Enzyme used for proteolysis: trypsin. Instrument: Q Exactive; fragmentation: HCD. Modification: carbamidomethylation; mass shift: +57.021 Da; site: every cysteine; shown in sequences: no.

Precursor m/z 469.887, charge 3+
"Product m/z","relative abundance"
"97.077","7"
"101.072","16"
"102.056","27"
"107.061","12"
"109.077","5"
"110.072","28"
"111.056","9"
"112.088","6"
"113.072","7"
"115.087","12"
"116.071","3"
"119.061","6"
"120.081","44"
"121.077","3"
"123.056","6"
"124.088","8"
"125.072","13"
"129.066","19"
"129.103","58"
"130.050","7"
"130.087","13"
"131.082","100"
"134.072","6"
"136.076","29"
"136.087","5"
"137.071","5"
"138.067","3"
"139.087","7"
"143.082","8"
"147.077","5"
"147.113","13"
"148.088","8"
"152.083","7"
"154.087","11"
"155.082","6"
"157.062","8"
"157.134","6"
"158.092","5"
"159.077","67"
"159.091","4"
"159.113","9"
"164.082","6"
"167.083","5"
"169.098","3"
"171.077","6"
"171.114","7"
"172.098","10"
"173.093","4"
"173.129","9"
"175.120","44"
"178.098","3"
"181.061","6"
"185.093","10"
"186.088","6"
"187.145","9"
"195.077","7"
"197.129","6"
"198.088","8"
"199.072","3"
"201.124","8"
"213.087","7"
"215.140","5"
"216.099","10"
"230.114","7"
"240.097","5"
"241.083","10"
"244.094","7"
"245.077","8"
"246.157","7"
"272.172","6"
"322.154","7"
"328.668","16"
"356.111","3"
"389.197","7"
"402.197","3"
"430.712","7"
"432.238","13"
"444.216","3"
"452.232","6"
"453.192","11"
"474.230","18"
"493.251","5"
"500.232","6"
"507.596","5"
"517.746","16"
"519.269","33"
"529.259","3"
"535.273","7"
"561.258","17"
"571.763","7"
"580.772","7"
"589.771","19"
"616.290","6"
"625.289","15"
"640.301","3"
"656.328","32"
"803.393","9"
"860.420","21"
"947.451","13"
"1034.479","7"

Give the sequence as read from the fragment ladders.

The precursor is at m/z 469.887, its charge is 3+, and its neutral mass is 1406.639 Da.

Stepping through the y ions from the C-terminus, beginning from water plus a proton (19.018):
y1 175.120: +156.102 = R
y2 246.157: +71.037 = A
y3 432.238: +186.081 = W
y4 519.269: +87.031 = S
y5 656.328: +137.059 = H
y6 803.393: +147.065 = F
y7 860.420: +57.027 = G
y8 947.451: +87.031 = S
y9 1034.479: +87.028 = S
From the last y ion up to MH+: 373.17 = a stretch that the mass alone does not identify

The b ions, taken from the N-terminus, build up from a proton (1.007):
b2 159.077: +158.070 = a gap that fits A + S, or G + T (order open)
b3 230.114: +71.037 = A

The complement of y 1034.479 lies 144.06 from b 230.114: a gap that fits G + S (order open)

Partial sequence: <gap 158.070>A<gap 144.06>SSGFHSWAR.

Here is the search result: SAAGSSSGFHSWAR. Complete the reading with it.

SA weighs 158.069, for the gap of 158.070.
GS weighs 144.053, for the gap of 144.06.
Whole peptide: calculated 1406.633 Da, measured 1406.639.

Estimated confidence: confident, 99%
Peak annotations: 131.082: a2, 159.077: b2, 175.120: y1, 120.081: immonium F, 519.269: y4, 656.328: y5, 110.072: immonium H, 860.420: y7, 129.066: internal-AG, 589.771: y11++, 474.230: y8++, 561.258: y10++, 101.072: internal-AG-CO, 517.746: y9++, 328.668: y5++, 625.289: y12++, 947.451: y8, 432.238: y3, 115.087: internal-AA-CO, 216.099: internal-AGS, 803.393: y6, 143.082: internal-AA, 198.088: internal-AGS-H2O, 430.712: y7++, 580.772: y11-H2O++, 246.157: y2, 1034.479: y9, 230.114: b3, 616.290: y12-H2O++, 112.088: immonium R-NH3, 158.092: y1-NH3, 159.091: immonium W, 402.197: y6++